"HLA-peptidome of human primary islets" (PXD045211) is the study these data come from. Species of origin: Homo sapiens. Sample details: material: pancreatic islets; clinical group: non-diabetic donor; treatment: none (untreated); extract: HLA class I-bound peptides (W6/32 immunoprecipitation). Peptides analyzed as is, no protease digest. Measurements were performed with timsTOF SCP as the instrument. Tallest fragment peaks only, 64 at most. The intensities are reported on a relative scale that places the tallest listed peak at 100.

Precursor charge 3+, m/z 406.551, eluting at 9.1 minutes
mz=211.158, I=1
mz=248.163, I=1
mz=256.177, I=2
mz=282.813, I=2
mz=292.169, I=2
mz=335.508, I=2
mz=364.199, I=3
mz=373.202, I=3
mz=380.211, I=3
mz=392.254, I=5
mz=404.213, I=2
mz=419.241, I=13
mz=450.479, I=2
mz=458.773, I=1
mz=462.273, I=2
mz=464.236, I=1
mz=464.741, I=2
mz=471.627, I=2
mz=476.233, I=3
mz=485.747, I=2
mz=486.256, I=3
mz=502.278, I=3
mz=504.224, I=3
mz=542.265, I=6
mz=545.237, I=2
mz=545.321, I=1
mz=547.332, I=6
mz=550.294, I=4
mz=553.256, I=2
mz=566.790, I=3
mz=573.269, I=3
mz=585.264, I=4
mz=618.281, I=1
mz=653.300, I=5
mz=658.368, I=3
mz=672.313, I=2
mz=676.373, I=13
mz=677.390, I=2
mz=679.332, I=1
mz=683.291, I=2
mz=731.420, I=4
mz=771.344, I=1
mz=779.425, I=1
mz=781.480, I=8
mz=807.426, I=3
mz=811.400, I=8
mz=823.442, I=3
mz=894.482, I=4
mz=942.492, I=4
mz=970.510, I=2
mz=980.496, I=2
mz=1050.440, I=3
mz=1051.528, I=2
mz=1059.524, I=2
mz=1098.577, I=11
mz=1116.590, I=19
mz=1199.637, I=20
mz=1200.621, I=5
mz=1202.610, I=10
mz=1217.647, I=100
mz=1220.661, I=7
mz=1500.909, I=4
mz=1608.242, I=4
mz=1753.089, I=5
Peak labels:
248.163: y2+ +KT
542.265: y4+ +MY
256.177: b2+ +RV
419.241: b3+ +Y
547.332: b4+ +K
676.373: b5+ +E
807.426: b6+ +M
404.213: b6++
485.747: b7++ +Y
1098.577: b8+ +K
653.300: y5-H2O+
658.368: b5-H2O+
779.425: a6+
1217.647: prec+
Rank 1: RVYKEMYKT (confidence 99%)
Mods: none; Chemical formula: C55H88N14O15S; Monoisotopic mass: 1216.6274 Da; Explained intensity: 47%; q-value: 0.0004